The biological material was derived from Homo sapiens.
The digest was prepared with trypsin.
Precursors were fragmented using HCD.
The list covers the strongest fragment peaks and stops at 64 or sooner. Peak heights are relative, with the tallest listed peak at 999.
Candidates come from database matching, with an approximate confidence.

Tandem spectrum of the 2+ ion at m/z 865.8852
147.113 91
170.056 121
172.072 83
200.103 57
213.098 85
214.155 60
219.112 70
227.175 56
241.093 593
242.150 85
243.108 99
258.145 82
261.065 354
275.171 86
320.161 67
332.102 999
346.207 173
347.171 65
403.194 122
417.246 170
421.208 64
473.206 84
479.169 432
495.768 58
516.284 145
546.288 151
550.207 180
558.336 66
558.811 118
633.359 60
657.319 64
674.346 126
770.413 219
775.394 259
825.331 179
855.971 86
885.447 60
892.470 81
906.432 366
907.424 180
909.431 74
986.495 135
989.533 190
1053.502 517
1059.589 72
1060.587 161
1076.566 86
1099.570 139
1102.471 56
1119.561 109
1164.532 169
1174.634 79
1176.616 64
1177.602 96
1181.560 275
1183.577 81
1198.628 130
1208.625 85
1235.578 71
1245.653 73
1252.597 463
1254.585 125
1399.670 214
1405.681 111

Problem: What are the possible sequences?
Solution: (+43.01)-GC(+57.02)AFAQFMTQEAAQK (99%)

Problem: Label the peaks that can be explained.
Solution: 147.113 y1+ | 200.103 int. AQ | 219.112 int. AF | 258.145 y2-NH3+ | 261.065 b2+ | 275.171 y2+ | 332.102 b3+ | 346.207 y3+ | 347.171 int. FAQ | 417.246 y4+ | 479.169 b4+ | 546.288 y5+ | 550.207 b5+ | 657.319 y6-NH3+ | 674.346 y6+ | 775.394 y7+ | 825.331 b7+ | 906.432 y8+ | 1053.502 y9+ | 1164.532 y10-NH3+ | 1181.560 y10+ | 1235.578 y11-NH3+ | 1252.597 y11+ | 1399.670 y12+

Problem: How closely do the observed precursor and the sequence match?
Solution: theoretical_mz=865.8849; error=+0.4 ppm.